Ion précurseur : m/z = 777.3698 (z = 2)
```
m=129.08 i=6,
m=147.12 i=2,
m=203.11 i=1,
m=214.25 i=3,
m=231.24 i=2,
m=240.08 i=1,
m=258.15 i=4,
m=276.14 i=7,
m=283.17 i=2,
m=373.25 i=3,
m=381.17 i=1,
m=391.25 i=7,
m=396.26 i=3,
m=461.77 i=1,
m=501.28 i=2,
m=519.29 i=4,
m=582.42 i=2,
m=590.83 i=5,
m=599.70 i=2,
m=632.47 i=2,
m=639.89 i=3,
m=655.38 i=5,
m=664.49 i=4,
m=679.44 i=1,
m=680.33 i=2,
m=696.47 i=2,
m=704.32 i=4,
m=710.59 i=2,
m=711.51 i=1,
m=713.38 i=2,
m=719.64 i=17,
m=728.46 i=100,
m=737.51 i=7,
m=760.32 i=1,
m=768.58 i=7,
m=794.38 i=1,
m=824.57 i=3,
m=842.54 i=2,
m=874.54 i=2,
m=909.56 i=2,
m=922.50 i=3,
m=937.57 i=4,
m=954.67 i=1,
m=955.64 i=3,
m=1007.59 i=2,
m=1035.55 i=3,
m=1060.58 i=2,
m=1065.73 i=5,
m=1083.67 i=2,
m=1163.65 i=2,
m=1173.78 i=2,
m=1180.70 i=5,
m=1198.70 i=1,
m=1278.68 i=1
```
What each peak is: 147.12 [y1 +K], 258.15 [b2 +QE], 737.51 [b6], 129.08 [y1-H2O], 1198.70 [y12-H3PO4], 639.89 [y12-H2O++], 664.49 [y13-H3PO4++], 582.42 [b5-H3PO4], 719.64 [b6-H2O], 696.47 [b7-H3PO4], 655.38 [b13-H3PO4++], 728.46 [prec-H3PO4++], 768.58 [prec-H2O++]
Interpretation: QEVS(ph)RGGDLNLASK (strong)
Modifications: phosphorylation on S4 | Molecular formula: C60H105N20O26P | Calculated monoisotopic mass: 1552.7247 Da | Precursor error: +0.3 ppm | Bond coverage: 3 of 13 | Measured neutral mass: 1552.725 Da

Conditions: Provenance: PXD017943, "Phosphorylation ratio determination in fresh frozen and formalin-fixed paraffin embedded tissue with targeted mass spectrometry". Sampled organism(s): Homo sapiens. Experimental condition: material: fresh frozen brain tissue; clinical group: glioblastoma multiforme. Spectra were acquired on Orbitrap Fusion Lumos. Expect fragment mass errors of up to 0.5 m/z.